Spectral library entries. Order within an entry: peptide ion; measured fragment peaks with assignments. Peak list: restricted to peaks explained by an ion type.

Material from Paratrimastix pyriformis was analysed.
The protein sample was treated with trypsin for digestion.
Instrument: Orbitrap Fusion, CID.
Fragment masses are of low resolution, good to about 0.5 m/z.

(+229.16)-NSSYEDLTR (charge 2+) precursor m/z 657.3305
259.21 4 y2-NH3
276.25 2 y2
344.27 6 b1
371.36 3 y3-H2O
372.37 3 y3-NH3
389.35 62 y3
390.37 2 y3 isotope
403.35 3 a2
431.22 4 b2
504.29 17 y4
518.32 5 b3
633.29 3 y5
648.59 51 precursor-H2O++
681.31 7 b4
796.46 3 y6
810.46 22 b5
883.56 7 y7
907.38 2 b6-H2O
925.52 100 b6
970.56 11 y8
1038.49 14 b7
1039.38 2 b7 isotope
1121.62 3 b8-H2O
1139.61 11 b8
1140.68 2 b8 isotope
How sure: confident, 99%

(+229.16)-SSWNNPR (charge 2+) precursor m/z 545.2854
158.12 3 y1-NH3
175.17 8 y1
255.23 38 y2-NH3
272.23 23 y2
289.32 5 a1
317.28 12 b1
369.26 13 y3-NH3
376.28 3 a2
404.26 12 b2
483.25 4 y4-NH3
500.26 7 y4
536.51 75 precursor-H2O++
562.31 5 a3
590.25 12 b3
686.41 14 y5
704.43 45 b4
773.51 33 y6
790.43 14 a5
800.38 6 b5-H2O
801.39 16 b5-NH3
818.55 100 b5
915.44 8 b6
916.41 3 b6 isotope
How sure: confident, 99%

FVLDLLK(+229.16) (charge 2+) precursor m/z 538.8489
219.20 15 a2
247.17 17 b2
342.18 2 b3-H2O
360.20 10 b3
376.27 100 y1
415.84 16 y5++
457.22 3 b4-H2O
465.27 2 y6++
475.20 22 b4
489.38 91 y2
490.29 5 y2 isotope
529.80 16 precursor-H2O++
560.28 11 a5
570.27 7 b5-H2O
571.27 2 b5-H2O isotope
588.29 47 b5
602.41 18 y3
603.60 1 y3 isotope
673.40 4 a6
701.39 59 b6
702.41 5 b6 isotope
717.46 25 y4
830.60 34 y5
How sure: confident, 99%